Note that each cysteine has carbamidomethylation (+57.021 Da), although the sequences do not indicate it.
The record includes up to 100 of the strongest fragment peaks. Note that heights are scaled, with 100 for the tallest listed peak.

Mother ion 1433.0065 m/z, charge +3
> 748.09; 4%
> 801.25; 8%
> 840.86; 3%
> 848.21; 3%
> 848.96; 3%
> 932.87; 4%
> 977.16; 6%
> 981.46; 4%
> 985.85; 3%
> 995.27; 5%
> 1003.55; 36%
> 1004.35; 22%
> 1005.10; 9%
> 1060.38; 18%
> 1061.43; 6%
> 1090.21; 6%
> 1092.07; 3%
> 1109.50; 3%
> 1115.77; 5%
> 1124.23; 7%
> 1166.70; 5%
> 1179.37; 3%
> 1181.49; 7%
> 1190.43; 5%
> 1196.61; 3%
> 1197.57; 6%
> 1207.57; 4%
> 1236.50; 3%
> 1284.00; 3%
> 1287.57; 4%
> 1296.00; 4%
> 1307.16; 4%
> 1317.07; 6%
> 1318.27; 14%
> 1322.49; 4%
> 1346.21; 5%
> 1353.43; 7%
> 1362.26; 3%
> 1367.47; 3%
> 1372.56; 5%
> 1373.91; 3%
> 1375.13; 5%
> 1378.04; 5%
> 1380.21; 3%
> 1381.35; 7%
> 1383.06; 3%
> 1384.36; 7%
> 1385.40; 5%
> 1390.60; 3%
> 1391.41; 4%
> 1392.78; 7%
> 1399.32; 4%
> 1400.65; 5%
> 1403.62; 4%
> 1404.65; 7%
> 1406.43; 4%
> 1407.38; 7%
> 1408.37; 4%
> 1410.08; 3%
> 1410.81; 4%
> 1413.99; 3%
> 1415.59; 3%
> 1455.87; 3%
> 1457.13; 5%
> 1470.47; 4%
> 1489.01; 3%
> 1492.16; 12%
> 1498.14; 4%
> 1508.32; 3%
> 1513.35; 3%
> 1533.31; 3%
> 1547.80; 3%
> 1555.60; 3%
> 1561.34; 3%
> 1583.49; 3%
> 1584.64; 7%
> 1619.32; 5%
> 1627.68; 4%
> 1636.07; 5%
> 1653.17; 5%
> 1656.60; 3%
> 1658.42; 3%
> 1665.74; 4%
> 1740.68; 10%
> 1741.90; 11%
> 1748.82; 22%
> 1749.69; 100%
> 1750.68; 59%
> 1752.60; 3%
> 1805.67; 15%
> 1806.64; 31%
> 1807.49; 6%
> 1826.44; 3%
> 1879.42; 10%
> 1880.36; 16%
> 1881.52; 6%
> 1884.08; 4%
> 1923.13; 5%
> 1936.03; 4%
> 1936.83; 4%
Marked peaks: y17++ 1003.55 | y18++ 1060.38 | y25++ 1492.16 | y29++ 1748.82 | y30++ 1805.67
Plausible peptides:
* LQGELFLPECQYWGSELQLPTLNFEDVLNDDDHAYK [0.90]
Modifications: only the fixed ones; Calculated monoisotopic mass: 4295.9998 Da; Matched intensity: 14%; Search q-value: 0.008; Measured neutral mass: 4295.998 Da

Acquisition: Experimental condition: material: liver. Proteolysis: trypsin. Precursor fragmentation: CID. Fragment m/z values are accurate only to about 0.5.